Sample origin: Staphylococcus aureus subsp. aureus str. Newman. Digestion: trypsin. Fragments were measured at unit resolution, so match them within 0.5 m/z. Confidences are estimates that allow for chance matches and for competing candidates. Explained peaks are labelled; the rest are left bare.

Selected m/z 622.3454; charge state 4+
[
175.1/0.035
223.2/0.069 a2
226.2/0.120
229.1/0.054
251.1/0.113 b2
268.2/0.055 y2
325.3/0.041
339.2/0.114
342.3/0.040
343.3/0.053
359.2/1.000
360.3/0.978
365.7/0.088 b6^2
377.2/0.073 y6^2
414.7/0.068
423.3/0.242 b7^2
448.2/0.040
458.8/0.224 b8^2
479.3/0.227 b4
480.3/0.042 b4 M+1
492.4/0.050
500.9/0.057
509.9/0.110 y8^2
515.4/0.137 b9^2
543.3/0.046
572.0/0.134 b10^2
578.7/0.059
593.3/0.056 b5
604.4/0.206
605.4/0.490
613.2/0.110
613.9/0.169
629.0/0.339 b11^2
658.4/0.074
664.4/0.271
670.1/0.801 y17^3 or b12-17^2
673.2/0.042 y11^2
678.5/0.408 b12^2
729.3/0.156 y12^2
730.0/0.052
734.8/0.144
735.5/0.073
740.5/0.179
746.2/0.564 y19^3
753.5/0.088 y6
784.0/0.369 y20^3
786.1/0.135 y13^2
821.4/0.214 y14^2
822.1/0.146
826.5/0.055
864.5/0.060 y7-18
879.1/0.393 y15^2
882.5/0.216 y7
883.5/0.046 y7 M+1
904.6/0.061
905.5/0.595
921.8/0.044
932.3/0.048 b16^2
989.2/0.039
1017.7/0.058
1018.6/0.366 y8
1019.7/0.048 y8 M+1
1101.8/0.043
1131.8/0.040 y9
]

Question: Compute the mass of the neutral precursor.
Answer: Multiplying (m/z − 1.00728) by 4 gives a neutral mass of 2485.352 Da.

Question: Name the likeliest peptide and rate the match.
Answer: HILDNHDALLNVIK[Label:13C(6)15N(2)]EELNEIK[Label:13C(6)15N(2)]
Probability: 0.99

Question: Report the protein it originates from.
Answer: DNA topoisomerase 4 subunit A (parC, P0C1U9), residues 452 to 472; number of other genes with the same peptide: 3.

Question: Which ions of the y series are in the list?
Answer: y2, y6, y7, y8, y9, y11, y12, y13, y14, y15, y19 and y20.